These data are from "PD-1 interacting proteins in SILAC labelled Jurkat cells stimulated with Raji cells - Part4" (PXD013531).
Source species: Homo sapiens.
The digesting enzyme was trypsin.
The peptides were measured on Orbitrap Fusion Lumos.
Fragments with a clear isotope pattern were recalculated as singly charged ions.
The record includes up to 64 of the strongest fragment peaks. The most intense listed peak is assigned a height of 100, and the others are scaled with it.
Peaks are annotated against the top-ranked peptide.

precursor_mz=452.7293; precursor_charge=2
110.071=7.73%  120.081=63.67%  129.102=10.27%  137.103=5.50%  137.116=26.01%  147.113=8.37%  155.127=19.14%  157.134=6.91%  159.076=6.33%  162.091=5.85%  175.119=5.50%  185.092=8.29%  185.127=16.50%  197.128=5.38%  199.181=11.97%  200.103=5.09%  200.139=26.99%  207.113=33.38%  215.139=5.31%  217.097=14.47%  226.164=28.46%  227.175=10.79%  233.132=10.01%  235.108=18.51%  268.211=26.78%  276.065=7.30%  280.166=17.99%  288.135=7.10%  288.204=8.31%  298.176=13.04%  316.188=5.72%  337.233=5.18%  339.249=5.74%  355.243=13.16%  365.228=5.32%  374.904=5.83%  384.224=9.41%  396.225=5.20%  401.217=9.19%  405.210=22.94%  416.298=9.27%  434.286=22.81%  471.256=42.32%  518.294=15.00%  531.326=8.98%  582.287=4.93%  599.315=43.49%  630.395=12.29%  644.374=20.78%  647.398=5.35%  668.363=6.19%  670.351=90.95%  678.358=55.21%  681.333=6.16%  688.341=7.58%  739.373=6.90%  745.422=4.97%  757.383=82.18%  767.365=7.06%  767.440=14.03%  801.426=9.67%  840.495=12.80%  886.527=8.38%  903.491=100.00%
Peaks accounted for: 185.127 (y1 +R(+10)) | 384.224 (y3 +QA) | 471.256 (y4 +S) | 599.315 (y5 +Q) | 670.351 (y6 +A) | 757.383 (y7 +S) | 235.108 (b2 +FS) | 582.287 (y5-NH3) | 739.373 (y7-H2O) | 217.097 (b2-H2O) | 288.135 (b3-H2O) | 207.113 (a2) | 120.081 (immonium F)
Assignment: FSAQSQAR(+10)
Posterior probability: 99%
PTMs: a heavy SILAC label on R8
Elemental formula: C31[13C]6H59N9[15N]4O13
Intensity explained: 39%
Bond coverage: 6 of 7